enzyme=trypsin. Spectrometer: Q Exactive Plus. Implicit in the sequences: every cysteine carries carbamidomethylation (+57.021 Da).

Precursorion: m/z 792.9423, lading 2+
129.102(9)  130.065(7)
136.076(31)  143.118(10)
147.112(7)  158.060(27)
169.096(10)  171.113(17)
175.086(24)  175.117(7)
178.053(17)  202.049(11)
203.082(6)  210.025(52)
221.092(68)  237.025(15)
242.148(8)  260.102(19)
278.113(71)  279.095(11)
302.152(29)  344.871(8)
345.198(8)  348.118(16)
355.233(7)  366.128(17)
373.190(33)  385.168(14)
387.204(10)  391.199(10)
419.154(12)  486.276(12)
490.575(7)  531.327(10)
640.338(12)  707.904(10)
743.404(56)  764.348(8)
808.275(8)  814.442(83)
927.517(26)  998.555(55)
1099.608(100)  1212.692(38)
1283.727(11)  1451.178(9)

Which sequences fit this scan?
AVMALTALAPDRIDK
Assignment confidence: high

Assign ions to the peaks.
ion	m/z
y1	147.112
y4	531.327
y6	743.404
y7	814.442
y8	927.517
y9	998.555
y10	1099.608
y11	1212.692
y12	1283.727
b2	171.113
b3	302.152
b4	373.190
b5	486.276
y1-18	129.102
a2	143.118
internal-AP	169.096

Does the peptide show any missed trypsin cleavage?
1 in total, after R12.

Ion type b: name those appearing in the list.
b2, b3, b4 and b5.

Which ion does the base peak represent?
The peak at m/z 1099.608 comes from y10, that is, the last 10 residues (TALAPDRIDK), charge 1+.

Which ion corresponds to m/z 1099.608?
The peak at m/z 1099.608 is the ion y10, which here means the last 10 residues (TALAPDRIDK), charge 1+.